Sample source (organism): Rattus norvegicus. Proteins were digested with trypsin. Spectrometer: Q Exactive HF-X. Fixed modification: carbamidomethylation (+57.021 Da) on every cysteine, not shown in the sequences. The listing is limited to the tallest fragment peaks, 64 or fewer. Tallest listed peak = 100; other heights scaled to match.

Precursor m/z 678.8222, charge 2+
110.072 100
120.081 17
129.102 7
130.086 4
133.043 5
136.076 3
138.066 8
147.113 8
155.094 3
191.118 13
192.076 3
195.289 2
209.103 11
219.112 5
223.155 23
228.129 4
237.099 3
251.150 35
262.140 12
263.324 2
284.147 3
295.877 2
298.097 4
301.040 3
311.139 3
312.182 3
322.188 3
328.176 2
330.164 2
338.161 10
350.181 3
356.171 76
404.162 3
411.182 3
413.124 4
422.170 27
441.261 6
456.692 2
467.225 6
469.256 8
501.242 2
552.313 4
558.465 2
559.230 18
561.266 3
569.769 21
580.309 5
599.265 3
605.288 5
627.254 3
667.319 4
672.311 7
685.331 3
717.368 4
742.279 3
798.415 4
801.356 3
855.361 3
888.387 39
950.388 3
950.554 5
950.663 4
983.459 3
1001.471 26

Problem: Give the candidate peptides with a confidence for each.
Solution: FAHLSELHCDK (confidence 0.99)

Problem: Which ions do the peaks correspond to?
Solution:
- immonium H, 110.072
- immonium F, 120.081
- y1-H2O, 129.102
- y1-NH3, 130.086
- immonium C(cam), 133.043
- y1, 147.113
- a2, 191.118
- internal AH, 209.103
- b2, 219.112
- internal HL-CO, 223.155
- internal HL, 251.150
- y2, 262.140
- internal HC, 298.097
- internal AHL, 322.188
- a3, 328.176
- internal LSE, 330.164
- b3-H2O, 338.161
- b3, 356.171
- y3-H2O, 404.162
- internal LHC, 411.182
- internal HCD, 413.124
- y3, 422.170
- a4, 441.261
- internal HLSE, 467.225
- b4, 469.256
- y8++, 501.242
- y4, 559.230
- y9++, 569.769
- y10++, 605.288
- b6-H2O, 667.319
- y5, 672.311
- b6, 685.331
- b7, 798.415
- y6, 801.356
- y7, 888.387
- y8-H2O, 983.459
- y8, 1001.471

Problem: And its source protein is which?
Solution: Hemoglobin subunit beta-2 (P11517), residues 86 to 96 (not unique: other genes encoding it, 7).

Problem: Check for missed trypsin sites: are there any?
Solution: Missed sites: 0.

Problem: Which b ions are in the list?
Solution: b2, b3, b4, b6 and b7.